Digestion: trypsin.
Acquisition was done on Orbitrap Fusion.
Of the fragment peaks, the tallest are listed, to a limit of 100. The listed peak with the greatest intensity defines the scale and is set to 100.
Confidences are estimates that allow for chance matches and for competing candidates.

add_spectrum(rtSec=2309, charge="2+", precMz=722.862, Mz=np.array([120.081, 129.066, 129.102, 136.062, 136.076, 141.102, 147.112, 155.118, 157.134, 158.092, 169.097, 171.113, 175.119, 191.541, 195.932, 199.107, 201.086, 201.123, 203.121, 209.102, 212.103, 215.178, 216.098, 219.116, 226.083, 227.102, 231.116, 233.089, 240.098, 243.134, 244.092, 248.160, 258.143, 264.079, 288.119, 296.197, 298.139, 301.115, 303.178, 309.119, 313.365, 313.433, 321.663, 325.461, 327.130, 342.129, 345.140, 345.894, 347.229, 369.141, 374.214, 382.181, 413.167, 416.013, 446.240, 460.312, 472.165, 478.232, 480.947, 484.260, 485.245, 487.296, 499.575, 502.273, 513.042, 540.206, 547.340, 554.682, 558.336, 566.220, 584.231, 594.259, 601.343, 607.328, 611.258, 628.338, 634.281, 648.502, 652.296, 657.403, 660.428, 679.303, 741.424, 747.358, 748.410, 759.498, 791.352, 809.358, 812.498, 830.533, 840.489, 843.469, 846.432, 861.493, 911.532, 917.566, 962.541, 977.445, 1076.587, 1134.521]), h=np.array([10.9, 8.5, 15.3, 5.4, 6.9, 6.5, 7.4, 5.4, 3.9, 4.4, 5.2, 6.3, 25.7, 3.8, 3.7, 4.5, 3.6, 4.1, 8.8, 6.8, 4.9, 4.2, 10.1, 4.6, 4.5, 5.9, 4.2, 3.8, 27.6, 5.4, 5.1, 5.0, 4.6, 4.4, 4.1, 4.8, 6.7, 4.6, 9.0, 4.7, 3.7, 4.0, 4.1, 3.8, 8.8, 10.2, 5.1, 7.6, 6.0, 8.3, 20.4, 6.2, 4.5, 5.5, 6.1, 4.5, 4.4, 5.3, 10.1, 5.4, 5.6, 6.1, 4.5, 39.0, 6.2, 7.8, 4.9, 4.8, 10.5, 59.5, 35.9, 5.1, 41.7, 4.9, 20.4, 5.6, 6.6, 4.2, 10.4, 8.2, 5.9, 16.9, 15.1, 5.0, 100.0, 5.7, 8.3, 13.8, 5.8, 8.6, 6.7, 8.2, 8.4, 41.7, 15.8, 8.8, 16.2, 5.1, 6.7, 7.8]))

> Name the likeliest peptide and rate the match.
[-17.0265]-QQENTLFVQAQR
Conf.: 0.99

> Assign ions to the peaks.
175.119 [y(1)], 303.178 [y(2)], 374.214 [y(3)], 502.273 [y(4)], 601.343 [y(5)], 748.410 [y(6)], 861.493 [y(7)], 962.541 [y(8)], 1076.587 [y(9)], 240.098 [b(2)], 369.141 [b(3)], 584.231 [b(5)], 158.092 [y(1)-NH3], 484.260 [y(4)-H2O], 485.245 [y(4)-NH3], 566.220 [b(5)-H2O], 679.303 [b(6)-H2O], 212.103 [a(2)], 216.098 [internal NT], 226.083 [internal EN-H2O], 244.092 [internal EN], 327.130 [internal ENT-H2O], 345.140 [internal ENT], 446.240 [internal FVQA], 120.081 [immonium F]

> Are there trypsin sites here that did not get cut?
None present.

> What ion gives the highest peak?
m/z 748.410 corresponds to y(6), i.e. the last 6 residues (FVQAQR), charge 1+.